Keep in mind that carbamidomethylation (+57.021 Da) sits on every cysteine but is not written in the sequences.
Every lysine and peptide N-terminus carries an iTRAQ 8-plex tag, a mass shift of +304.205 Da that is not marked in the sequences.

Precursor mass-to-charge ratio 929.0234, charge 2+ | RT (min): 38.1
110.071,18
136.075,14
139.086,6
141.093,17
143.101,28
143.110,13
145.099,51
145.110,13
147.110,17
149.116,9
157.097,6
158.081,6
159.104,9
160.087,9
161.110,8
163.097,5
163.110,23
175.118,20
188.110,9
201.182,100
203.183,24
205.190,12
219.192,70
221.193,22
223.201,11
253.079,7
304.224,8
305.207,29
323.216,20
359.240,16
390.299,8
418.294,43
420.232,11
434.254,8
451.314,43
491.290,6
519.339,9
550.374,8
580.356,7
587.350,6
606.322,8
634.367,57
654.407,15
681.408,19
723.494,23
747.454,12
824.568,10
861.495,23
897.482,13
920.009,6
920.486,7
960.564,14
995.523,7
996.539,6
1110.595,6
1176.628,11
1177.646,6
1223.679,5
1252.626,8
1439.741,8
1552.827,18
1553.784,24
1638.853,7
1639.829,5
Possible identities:
1. LTDINVTDTEK (confidence 99%)
Mods: only the fixed ones | Formula: C66[13C]14H137N19[15N]2O28 | Calculated monoisotopic mass: 1856.0352 Da | Matched intensity: 27% | Bond coverage: 9 of 10 | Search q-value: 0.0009 | From protein: U6 snRNA-associated Sm-like protein LSm2 (C7M84_001605, A0A423TT89) | Residues: 40-50 | Organism: Penaeus vannamei | Neutral mass: 1856.032 Da | Order taken from the database: T7-D8
Matched peaks: 390.299 = a1 | 418.294 = b1 | 451.314 = y1 | 519.339 = b2 | 580.356 = y2 | 634.367 = b3 | 681.408 = y3 | 747.454 = b4 | 861.495 = b5 | 897.482 = y5 | 920.009 = precursor-H2O++ | 960.564 = b6 | 996.539 = y6 | 1110.595 = y7 | 1176.628 = b8 | 1223.679 = y8 | 1439.741 = y10
Looks chimeric with: WDQEHAAELDALR, 2+, precursor 929.47. Ions: 175.118 = y1 | 359.240 = y3 | 587.350 = y5 | 995.523 = y9 | 1252.626 = y11

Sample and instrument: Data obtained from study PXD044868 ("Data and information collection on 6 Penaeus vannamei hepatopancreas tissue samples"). In terms of species, the sample is from Penaeus vannamei. Experimental condition: material: hepatopancreas; treatment: white spot syndrome virus infection; time: 12 h post infection. The sample was digested using trypsin. Mass spectrometer: Q Exactive HF.